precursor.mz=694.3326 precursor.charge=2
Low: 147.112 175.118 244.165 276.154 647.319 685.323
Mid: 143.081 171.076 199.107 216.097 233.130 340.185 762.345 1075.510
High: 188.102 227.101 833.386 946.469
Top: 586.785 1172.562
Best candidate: NTPELADEIEEK
Assignment confidence: firm
Close rivals: none close
Modifications: none; Theoretical neutral mass: 1386.6515 Da; Mass error: -0.6 ppm; Intensity explained: 90%; Backbone bonds with an ion: 8 of 11; Neutral mass: 1386.651 Da
Fragment annotation:
147.112 y(1)+
188.102 a(2)+
199.107 int(TP)
216.097 b(2)+
227.101 int(PE)
276.154 y(2)+
340.185 int(PEL)
586.785 y(10)++
647.319 y(5)+
685.323 parent-H2O++
762.345 y(6)+
833.386 y(7)+
946.469 y(8)+
1075.510 y(9)+
1172.562 y(10)+

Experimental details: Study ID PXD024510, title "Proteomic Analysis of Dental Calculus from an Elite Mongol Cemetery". Recorded for this sample: organism: Homo sapiens; material: dental calculus (archaeological); extract: SP3 protein extraction, trypsin digest. Digest: trypsin. Source instrument: Q Exactive.